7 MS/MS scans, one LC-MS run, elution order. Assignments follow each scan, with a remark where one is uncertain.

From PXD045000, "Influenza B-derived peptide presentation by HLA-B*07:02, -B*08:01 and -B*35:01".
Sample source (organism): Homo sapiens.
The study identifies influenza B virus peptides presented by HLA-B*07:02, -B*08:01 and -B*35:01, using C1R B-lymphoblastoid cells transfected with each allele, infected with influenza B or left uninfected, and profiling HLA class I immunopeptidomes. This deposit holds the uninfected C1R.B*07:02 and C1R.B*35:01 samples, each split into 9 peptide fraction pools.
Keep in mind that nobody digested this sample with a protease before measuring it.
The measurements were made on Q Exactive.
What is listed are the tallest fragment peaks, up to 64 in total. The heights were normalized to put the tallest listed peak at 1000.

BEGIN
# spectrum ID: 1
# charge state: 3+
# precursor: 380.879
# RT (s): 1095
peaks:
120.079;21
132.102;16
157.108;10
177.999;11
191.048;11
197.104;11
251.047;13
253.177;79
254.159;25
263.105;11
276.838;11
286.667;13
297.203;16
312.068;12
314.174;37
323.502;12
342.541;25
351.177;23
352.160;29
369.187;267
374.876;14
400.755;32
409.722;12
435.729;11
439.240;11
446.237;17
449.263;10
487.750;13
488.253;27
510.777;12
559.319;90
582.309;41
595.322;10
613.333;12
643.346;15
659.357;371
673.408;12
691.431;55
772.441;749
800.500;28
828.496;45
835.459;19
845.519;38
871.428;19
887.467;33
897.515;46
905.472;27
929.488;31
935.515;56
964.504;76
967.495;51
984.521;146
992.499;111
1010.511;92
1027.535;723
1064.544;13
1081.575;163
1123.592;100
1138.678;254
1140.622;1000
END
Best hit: RPDGRVDIRG (prob. 90%)
Peaks accounted for: 254.159 [b2], 351.177 [b3-H2O], 352.160 [b3-NH3], 369.187 [b3], 374.876 [parent-H2O+++], 435.729 [y8-NH3++], 559.319 [y5], 582.309 [b5], 772.441 [y7], 887.467 [y8], 967.495 [y9-NH3], 984.521 [y9], 1140.622 [parent]

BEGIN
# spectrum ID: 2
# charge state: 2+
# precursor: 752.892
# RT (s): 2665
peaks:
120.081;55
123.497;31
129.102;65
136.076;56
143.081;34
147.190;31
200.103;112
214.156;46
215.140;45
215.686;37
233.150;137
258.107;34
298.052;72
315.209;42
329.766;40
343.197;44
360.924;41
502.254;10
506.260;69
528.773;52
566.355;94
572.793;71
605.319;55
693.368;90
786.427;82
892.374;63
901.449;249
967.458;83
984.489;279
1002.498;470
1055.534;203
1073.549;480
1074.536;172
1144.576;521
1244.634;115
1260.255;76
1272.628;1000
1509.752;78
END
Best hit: none found

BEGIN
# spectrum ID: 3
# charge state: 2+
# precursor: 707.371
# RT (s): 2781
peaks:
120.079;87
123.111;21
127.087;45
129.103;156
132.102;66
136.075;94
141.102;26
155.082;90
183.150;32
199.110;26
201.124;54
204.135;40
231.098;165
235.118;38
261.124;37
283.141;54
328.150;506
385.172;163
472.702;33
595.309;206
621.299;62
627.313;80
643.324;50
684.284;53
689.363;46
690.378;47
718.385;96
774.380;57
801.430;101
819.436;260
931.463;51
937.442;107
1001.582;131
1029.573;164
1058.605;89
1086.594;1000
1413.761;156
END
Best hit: no reliable match

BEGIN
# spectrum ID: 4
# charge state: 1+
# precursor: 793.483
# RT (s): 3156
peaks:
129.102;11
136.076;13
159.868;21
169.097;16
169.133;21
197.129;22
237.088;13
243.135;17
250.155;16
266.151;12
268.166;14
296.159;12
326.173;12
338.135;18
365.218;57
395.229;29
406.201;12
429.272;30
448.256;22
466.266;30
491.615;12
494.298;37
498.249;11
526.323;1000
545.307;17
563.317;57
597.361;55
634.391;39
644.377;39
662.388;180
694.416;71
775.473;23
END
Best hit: VPAPTPVL (prob. 95%)
Peaks accounted for: 169.097 [int PA], 169.133 [a2], 197.129 [b2], 266.151 [int PAP], 268.166 [b3], 296.159 [int PTP], 365.218 [b4], 395.229 [int PTPV], 429.272 [y4], 448.256 [b5-H2O], 466.266 [b5], 526.323 [y5], 545.307 [b6-H2O], 563.317 [b6], 597.361 [y6], 634.391 [a7], 644.377 [b7-H2O], 662.388 [b7], 694.416 [y7], 775.473 [parent-H2O]

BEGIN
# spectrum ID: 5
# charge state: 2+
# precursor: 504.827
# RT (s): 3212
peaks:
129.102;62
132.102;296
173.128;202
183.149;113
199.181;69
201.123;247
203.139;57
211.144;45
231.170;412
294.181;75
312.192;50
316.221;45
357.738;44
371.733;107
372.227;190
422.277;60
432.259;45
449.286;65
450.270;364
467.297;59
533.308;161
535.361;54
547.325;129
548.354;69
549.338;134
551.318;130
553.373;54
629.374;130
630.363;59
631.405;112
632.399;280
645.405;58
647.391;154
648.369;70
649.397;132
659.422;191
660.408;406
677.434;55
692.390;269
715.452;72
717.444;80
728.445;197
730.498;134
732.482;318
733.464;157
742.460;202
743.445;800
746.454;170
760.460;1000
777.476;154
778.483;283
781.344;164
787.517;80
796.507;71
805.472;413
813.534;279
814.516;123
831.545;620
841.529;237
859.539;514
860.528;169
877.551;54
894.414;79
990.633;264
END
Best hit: QPKLPITVL (prob. 90%)
Peaks accounted for: 132.102 [y1], 231.170 [y2], 294.181 [int PIT-H2O], 312.192 [int PIT], 449.286 [b4-H2O], 450.270 [b4-NH3], 467.297 [b4], 547.325 [b5-NH3], 659.422 [b6-H2O], 660.408 [b6-NH3], 677.434 [b6], 778.483 [b7], 859.539 [b8-H2O], 860.528 [b8-NH3], 877.551 [b8]

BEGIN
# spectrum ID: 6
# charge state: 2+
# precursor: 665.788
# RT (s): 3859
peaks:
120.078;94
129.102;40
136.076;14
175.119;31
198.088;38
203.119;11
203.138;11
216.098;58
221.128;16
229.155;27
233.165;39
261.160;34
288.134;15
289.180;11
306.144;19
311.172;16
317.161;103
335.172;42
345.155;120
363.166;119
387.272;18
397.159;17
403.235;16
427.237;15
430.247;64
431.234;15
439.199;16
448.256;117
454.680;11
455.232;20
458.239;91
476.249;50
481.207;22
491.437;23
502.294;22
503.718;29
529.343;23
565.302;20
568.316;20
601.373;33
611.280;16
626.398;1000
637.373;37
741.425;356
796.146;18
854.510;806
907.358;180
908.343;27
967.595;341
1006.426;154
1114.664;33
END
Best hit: none found

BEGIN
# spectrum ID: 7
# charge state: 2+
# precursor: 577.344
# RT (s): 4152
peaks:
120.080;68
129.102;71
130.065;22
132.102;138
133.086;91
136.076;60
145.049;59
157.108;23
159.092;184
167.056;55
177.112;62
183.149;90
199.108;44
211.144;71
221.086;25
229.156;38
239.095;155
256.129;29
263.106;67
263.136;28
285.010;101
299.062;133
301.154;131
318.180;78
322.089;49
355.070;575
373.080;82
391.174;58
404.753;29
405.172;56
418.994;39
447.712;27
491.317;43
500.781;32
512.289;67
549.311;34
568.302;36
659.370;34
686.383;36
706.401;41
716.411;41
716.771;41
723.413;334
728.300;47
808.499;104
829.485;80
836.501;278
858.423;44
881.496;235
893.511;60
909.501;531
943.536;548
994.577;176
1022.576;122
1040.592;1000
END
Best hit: LPNLRELWL (prob. 90%)
Peaks accounted for: 132.102 [y1], 159.092 [immonium W], 183.149 [a2], 211.144 [b2], 318.180 [y2], 512.289 [y8-NH3++], 716.411 [y5], 723.413 [b6], 808.499 [a7], 829.485 [y6], 836.501 [b7], 943.536 [y7], 994.577 [a8], 1022.576 [b8], 1040.592 [y8]